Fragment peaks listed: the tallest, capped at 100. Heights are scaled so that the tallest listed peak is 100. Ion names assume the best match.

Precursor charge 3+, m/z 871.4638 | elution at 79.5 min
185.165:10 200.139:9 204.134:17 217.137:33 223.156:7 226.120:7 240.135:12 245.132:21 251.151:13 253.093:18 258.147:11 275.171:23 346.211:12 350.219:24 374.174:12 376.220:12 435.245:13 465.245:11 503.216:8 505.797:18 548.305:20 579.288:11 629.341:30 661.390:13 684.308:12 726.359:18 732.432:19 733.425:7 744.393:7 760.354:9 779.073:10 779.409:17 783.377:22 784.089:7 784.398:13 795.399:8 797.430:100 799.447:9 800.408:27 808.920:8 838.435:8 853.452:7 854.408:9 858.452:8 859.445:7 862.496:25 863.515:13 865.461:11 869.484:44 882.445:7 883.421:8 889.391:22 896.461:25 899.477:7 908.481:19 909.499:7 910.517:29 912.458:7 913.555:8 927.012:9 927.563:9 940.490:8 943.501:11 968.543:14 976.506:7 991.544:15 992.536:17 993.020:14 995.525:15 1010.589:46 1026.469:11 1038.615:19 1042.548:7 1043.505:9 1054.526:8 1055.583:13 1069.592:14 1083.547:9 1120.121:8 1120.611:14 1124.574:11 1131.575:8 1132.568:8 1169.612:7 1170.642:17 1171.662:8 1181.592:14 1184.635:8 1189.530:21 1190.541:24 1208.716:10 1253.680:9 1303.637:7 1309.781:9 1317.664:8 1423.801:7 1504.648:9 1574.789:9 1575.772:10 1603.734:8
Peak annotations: y2 = 204.13; y3 = 275.17; y4 = 346.21; y6 = 629.34; y8 = 797.43; y9 = 910.52; y10 = 1038.62; y12 = 1208.72; y13 = 1309.78; y17++ = 862.50; y18++ = 927.01; y19++ = 991.54; y20++ = 1055.58; y21++ = 1120.12; y22++ = 1184.64; b2 = 245.13; b3 = 374.17; b4 = 503.22; b6 = 760.35; b7 = 889.39; b10 = 1190.54; b11 = 1303.64; b14 = 1574.79; b16++ = 908.48; b18++ = 992.54; b21++ = 1169.61; y3-NH3 = 258.15; b16-H2O++ = 899.48; a2 = 217.14; prec-H2O+++ = 865.46
Possible identities:
1) MLEEKEEPGFLTGLKIPAPWAAGK (99%)
Modifications: none; Elemental formula: C121H190N28O34S; Calculated monoisotopic mass: 2611.3720 Da; Intensity explained: 38%; Protein's organism: Mus musculus; Neutral mass: 2611.370 Da
Probably mixed in: NLGYRDSGYYWEVPPSEVQLLK, charge 3, m/z 871.77; its peaks: y9 = 1010.59; b9 = 1026.47; b10 = 1189.53; b12 = 1504.65

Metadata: Origin (species): Mus musculus. Conditions of this sample: strain: NRAS-mutated mouse melanoma cells; material: cultured melanoma cells; medium: HAM F-12 with 10% fetal bovine serum; extract: anti-ARAF immunoprecipitation, on-bead tryptic digest. Digest: trypsin. The mass spectrometer used was Q Exactive HF-X, with HCD as the fragmentation method.